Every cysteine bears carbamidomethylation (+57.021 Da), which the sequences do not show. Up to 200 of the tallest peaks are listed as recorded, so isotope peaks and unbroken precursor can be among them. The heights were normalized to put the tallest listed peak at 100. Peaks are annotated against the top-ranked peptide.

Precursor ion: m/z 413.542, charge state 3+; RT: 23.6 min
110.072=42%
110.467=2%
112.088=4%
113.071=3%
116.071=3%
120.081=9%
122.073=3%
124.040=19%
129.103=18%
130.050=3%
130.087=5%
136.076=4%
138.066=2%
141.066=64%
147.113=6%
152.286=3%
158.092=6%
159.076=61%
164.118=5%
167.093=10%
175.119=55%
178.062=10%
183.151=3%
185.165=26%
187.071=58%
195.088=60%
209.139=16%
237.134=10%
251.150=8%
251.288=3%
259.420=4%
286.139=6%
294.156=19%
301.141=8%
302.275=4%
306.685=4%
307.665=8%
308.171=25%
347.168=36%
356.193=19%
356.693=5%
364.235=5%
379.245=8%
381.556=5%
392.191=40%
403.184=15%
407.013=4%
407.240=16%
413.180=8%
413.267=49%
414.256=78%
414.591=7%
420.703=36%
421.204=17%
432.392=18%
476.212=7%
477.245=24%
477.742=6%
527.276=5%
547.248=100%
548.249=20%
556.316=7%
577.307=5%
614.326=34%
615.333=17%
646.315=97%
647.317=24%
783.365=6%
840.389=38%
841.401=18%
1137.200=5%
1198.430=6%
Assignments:
175.119,y1 +R
347.168,y3 +GD
476.212,y4 +E
547.248,y5 +A
646.315,y6 +V
392.191,y7++ +H
840.389,y8 +G
420.703,y8++
477.245,y9++ +I
187.071,b2 +GE
286.139,b3 +V
158.092,y1-NH3
159.076,a2
167.093,GH-CO internal
195.088,GH internal
209.139,HV-CO internal
237.134,HV internal
294.156,GHV internal
308.171,IGH internal
407.240,VIGH internal
110.072,immonium H
112.088,immonium R-NH3
421.204,y8++ isotope
477.742,y9++ isotope
548.249,y5 isotope
647.317,y6 isotope
Candidates:
1) GEVIGHVAEGDR [99%]
Calculated monoisotopic mass: 1237.6051 Da; Matched intensity: 60%; Source protein: Aldehyde dehydrogenase X, mitochondrial (ALDH1B1, P30837); Protein positions: 62-73; Species: Homo sapiens; Order not shown by the fragments: G1-E2, G10-D11

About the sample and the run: The sample was sourced from Homo sapiens. Which fragmentation method? HCD.